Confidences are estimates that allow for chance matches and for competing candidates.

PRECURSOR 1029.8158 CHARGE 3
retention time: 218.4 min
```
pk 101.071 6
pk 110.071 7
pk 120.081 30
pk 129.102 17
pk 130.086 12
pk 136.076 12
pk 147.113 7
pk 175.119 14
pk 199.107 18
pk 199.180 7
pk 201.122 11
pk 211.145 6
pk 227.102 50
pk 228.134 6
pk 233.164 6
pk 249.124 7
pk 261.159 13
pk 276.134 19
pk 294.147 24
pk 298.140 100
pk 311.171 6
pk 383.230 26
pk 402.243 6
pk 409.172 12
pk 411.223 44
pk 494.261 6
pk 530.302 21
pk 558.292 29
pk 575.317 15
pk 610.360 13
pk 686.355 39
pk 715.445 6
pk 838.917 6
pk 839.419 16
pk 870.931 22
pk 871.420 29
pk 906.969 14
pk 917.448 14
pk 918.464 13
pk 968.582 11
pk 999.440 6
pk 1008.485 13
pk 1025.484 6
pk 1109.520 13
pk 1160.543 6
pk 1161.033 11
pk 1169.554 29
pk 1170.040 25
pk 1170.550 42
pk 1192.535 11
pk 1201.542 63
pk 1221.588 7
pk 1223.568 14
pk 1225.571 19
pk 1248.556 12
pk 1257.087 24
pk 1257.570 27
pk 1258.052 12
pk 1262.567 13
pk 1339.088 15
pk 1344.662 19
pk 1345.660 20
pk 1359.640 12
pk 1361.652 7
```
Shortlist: {"PEALFQPSFLGMESC(cam)GIHETTFNSIM(ox)K": "90%"}
Modifications: carbamidomethylation on C15 and oxidation on M26; Share of listed intensity explained: 50%; Observed mass: 3086.426 Da; Order not shown by the fragments: P1-E2, P7-I17, H18-N23, S24-I25
Ion assignments: 298.14 [b3] | 1201.54 [y21(2+)] | 227.10 [b2] | 411.22 [b4] | 686.36 [b6] | 120.08 [imm(F)] | 558.29 [b5] | 383.23 [a4] | 294.15 [y2] | 276.13 [internal FQ] | 199.11 [a2] | 129.10 [y1-18] | 1223.57 [y10] | 1008.49 [parent-64(3+)] | 261.16 [internal LF] | 130.09 [y1-17] | 1192.54 [y21-18(2+)] | 201.12 [internal SI] | 147.11 [y1] | 110.07 [imm(H)] | 249.12 [internal TF] | 101.07 [imm(Q)] | 233.16 [internal LF-28] | 494.26 [y4]

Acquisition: The sample analysed here came from Homo sapiens. Conditions of this sample: material: cell line; strain: DOV13. MS/MS fragmentation: HCD.